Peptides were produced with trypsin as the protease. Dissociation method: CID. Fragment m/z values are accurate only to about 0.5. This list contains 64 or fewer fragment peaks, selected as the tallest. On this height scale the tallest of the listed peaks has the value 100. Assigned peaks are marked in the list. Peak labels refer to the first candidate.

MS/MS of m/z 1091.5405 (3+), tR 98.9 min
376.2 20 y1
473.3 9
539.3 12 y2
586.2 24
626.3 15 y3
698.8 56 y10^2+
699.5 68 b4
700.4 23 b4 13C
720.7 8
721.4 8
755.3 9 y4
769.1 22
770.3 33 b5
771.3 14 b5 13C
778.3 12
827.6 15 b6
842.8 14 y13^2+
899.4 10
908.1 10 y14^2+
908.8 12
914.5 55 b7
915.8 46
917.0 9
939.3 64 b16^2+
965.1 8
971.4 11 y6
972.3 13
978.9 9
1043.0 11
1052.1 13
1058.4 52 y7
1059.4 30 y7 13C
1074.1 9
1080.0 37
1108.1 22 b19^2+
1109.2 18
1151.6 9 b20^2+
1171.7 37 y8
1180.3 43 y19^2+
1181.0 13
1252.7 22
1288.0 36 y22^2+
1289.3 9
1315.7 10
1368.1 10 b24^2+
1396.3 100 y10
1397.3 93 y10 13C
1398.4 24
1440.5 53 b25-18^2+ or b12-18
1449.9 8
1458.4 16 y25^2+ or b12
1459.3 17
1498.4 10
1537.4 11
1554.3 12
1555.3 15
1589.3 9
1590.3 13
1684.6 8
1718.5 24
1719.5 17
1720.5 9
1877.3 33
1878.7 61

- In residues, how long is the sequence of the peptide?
  26 residues.

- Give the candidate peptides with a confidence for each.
  1. (+229.16)-QEVIAGSPC(+57.02)SSLMEGTPQISSEESYK(+229.16) - very strong

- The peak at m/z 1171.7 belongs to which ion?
  The peak at m/z 1171.7 is y8: the last 8 residues (ISSEESYK), charge 1+.

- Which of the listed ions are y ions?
  y1, y2, y3, y4, y6, y7, y8, y10, y13, y14, y19 and y22.